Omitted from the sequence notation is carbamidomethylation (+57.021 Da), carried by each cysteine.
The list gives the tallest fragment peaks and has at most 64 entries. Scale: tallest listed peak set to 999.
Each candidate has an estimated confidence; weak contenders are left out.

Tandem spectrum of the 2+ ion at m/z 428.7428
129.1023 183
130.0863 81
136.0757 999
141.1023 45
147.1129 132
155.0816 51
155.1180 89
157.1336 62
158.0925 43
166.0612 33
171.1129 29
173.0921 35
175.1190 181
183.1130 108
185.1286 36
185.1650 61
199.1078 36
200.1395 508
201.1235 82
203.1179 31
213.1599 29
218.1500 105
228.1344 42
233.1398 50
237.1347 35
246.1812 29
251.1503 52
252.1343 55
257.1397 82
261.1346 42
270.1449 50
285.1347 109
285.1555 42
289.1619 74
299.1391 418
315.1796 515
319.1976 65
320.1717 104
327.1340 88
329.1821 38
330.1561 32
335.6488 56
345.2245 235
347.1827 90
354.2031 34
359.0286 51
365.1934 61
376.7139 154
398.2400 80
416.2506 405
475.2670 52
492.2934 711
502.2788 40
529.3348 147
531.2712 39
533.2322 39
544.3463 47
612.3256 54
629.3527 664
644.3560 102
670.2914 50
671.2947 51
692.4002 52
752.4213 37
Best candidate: NIHFGIR
Posterior probability: 95%
Modifications: none
Calculated monoisotopic mass: 855.4715 Da
Matched intensity: 39%
Cleavages seen: 4 of 6
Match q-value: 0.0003
Neutral mass: 855.471 Da
Stretches of unproven order: N1-I2, G5-I6
Assigned peaks: 158.0925: y1-NH3, 175.1190: y1, 200.1395: a2, 228.1344: b2, 315.1796: y5²⁺, 345.2245: y3, 347.1827: b3-H2O, 365.1934: b3, 475.2670: y4-NH3, 492.2934: y4, 612.3256: y5-NH3, 629.3527: y5

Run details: Species in the dataset: Sulfurospirillum multivorans and Sulfurospirillum cavolei NBRC 109482. Experimental condition: material: cells; extract: crude extract, short SDS gel cleanup. For digestion, trypsin was used. Precursors were fragmented using HCD; instrument: Orbitrap Fusion.